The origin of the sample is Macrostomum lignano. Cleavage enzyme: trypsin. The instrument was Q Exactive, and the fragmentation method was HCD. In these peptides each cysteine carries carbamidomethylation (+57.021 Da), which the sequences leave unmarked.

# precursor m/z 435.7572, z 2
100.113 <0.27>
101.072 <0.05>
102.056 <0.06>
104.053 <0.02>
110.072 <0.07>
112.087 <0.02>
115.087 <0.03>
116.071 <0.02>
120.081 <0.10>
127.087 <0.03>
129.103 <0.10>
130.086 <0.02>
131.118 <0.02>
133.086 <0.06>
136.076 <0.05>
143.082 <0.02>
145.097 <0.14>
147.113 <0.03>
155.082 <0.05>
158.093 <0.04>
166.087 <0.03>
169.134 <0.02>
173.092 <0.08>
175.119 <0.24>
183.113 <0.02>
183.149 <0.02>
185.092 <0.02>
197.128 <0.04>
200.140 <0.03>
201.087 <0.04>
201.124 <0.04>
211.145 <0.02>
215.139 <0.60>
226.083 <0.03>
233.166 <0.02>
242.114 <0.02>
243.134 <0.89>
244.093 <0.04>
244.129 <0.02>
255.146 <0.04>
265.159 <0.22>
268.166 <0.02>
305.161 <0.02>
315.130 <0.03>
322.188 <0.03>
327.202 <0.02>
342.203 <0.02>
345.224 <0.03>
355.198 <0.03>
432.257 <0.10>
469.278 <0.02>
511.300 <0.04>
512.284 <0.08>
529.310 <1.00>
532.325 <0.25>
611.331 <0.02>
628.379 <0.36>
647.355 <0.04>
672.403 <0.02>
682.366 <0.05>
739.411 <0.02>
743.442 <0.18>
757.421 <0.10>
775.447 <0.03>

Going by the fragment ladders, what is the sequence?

Neutral precursor mass: 869.500 Da, from m/z 435.7572 at charge 2+.

For the y series, read from the C-terminus and start from water plus a proton (19.018):
y1 175.119: +156.101 = R
y3 345.224: +170.105 = a gap that fits A + V, or G + L/I (order open)
y4 432.257: +87.033 = S
y5 529.310: +97.053 = P
y6 628.379: +99.069 = V
y7 757.421: +129.042 = E
Interval from the last y ion to the full peptide (MH+): 113.09 = L/I

b series read N-terminus first; origin at a proton (1.007):
b2 243.134: +242.127 = a gap that fits E + L/I, or K + N (order open)
b3 342.203: +99.069 = V

These steps get as far as LEVPS[170.105]R, leaving the gaps open. L stands for leucine or isoleucine, which have the same mass.

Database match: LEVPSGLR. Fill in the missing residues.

GL weighs 170.106, for the gap of 170.105.
Calculated mass 869.497 Da; observed 869.500 Da.

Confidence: 99%
Identified fragments:
* 102.056 = imm(E)
* 112.087 = imm(R-NH3)
* 158.093 = y1-NH3
* 169.134 = internal VP-CO
* 175.119 = y1
* 185.092 = internal PS
* 197.128 = internal VP
* 215.139 = a2
* 242.114 = internal PSG
* 243.134 = b2
* 265.159 = y5 2+
* 342.203 = b3
* 345.224 = y3
* 355.198 = internal PSGL
* 432.257 = y4
* 511.300 = y5-H2O
* 512.284 = y5-NH3
* 529.310 = y5
* 628.379 = y6
* 739.411 = y7-H2O
* 757.421 = y7